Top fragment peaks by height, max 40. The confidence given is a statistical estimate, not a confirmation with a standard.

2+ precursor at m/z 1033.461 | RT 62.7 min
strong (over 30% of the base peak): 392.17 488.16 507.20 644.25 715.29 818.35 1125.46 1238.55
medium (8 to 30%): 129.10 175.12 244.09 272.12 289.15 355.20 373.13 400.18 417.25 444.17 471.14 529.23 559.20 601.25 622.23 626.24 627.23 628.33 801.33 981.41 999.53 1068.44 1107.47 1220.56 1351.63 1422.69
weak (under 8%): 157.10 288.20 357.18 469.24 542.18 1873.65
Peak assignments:
129.10,a1
157.10,b1
175.12,y1
244.09,DQ internal
272.12,b2
373.13,DQE internal
392.17,y3
400.18,b3
444.17,QEDA internal
488.16,DQED internal
507.20,y4
529.23,b4
622.23,y5
626.24,b5-H2O
627.23,b5-NH3
644.25,b5
715.29,b6
818.35,y7
981.41,y8
1068.44,y9
1125.46,y10
1238.55,y11
1351.63,y12
Matches:
1. [+43.0058]-LDQEDALLGSYPVDDGC[+57.0215]R - 99%
Mods: carbamylation on the N-terminus and carbamidomethylation on C17
Formula: C85H132N24O34S
Theoretical neutral mass: 2064.9058 Da
Matched intensity: 80%
Backbone bonds with an ion: 15 of 17
From protein: Tubulin-folding cofactor B (TBCB, Q99426)
Protein positions: 67-84

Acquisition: Sample origin: Homo sapiens. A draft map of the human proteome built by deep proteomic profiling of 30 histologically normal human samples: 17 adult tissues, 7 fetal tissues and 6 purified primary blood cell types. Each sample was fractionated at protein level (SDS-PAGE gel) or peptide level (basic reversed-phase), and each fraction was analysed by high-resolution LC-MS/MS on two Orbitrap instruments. Sample conditions: clinical group: histologically normal; time: adult; material: monocytes; extract: basic reversed-phase peptide fractionation; method: basic reversed-phase fractionation, LTQ Orbitrap Elite; fraction: 22. Digestion of the proteins employed trypsin. MS2 fragmentation method: HCD.